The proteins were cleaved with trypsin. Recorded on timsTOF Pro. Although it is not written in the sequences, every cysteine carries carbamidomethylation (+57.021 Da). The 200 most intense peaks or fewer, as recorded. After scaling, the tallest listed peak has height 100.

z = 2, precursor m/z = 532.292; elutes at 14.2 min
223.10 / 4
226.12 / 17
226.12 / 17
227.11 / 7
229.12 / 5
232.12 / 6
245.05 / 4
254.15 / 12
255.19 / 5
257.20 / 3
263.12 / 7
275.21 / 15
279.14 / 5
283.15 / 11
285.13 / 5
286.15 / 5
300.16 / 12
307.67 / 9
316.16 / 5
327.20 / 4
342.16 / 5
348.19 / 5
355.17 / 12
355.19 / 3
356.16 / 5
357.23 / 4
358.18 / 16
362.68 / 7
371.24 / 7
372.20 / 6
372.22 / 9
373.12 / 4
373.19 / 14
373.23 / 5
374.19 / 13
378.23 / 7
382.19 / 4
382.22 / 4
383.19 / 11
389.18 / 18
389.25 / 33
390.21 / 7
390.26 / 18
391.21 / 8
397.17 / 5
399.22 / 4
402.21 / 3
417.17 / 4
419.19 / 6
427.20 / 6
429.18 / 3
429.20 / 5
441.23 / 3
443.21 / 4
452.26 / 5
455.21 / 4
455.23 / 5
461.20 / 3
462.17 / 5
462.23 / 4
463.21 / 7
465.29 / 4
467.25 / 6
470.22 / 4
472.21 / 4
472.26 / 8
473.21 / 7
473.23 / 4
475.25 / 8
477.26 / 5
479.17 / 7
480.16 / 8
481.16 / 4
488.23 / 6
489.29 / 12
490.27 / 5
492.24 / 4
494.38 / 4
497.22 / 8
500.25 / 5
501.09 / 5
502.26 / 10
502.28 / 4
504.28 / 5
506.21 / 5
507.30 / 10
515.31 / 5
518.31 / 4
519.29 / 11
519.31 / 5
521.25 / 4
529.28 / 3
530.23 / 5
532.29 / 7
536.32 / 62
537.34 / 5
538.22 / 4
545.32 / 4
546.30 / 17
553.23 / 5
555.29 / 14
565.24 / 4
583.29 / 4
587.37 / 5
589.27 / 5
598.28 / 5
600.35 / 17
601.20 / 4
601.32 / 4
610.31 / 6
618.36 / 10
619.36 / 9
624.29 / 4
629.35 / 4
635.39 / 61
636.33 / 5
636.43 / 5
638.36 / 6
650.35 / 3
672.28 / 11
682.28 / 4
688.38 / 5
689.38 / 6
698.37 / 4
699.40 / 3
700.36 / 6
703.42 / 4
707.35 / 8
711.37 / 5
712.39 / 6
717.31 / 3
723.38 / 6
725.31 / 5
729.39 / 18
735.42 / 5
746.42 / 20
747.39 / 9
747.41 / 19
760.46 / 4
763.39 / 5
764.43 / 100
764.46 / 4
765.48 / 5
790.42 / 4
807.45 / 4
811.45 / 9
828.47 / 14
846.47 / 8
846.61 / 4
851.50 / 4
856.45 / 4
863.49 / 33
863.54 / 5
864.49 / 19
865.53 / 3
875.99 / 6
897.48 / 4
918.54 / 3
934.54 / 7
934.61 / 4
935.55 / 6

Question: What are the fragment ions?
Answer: 275.21 (y2+), 389.25 (y3+), 536.32 (y4+), 635.39 (y5+), 764.43 (y6+), 863.49 (y7+), 934.54 (y8+), 300.16 (b3+), 429.20 (b4+), 257.20 (y2-H2O+), 371.24 (y3-H2O+), 372.22 (y3-NH3+), 518.31 (y4-H2O+), 519.29 (y4-NH3+), 618.36 (y5-NH3+), 746.42 (y6-H2O+), 747.41 (y6-NH3+), 846.47 (y7-NH3+), 532.29 (prec++), 390.21 (internal-FNK), 399.22 (internal-AVEV), 475.25 (internal-VEVF), 390.26 (y3+ M+1), 864.49 (y7+ M+1), 935.55 (y8+ M+1)

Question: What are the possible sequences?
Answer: EAVEVFNKK
Certainty: 0.99

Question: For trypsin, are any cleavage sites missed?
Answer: The chain stayed uncut after K8, which makes 1.

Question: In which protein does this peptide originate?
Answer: Si:busm1-57f23.1 (A0A8C2KP67, Cyprinus carpio), residues 64 to 72 (shared; other genes: 2).